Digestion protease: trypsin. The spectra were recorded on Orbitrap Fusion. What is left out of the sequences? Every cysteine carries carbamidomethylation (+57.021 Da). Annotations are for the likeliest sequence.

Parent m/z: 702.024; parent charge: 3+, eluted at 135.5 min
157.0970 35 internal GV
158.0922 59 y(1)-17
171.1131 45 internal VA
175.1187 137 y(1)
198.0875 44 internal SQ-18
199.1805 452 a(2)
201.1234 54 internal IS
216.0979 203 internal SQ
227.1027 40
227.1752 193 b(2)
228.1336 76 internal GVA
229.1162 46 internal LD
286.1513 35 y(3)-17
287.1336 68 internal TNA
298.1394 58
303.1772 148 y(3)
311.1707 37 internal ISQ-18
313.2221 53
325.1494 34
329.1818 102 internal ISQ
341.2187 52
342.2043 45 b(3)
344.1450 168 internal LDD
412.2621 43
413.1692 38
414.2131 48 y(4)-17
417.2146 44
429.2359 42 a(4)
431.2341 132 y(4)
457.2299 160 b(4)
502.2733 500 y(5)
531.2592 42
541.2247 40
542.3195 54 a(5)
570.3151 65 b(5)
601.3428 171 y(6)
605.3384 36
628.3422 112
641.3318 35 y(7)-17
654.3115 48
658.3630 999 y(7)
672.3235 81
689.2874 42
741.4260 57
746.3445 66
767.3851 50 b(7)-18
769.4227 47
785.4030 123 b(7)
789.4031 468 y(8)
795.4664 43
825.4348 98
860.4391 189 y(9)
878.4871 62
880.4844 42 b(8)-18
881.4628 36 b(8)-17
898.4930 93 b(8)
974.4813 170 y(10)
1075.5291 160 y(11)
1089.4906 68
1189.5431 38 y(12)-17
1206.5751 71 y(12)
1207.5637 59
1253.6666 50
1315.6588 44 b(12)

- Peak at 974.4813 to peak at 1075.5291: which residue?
  The gap is 101.0478, which matches threonine (T), residue mass 101.0477.

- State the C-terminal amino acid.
  R (arginine).

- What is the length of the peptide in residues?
  The peptide is 20 residues long.

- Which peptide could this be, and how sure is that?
  ILDDISQLMTNAMGVAQGAR [0.99]

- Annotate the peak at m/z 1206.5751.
  The peak at m/z 1206.5751 comes from y(12), that is, the last 12 residues (MTNAMGVAQGAR), charge 1+.

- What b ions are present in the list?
  b2, b3, b4, b5, b7, b8 and b12.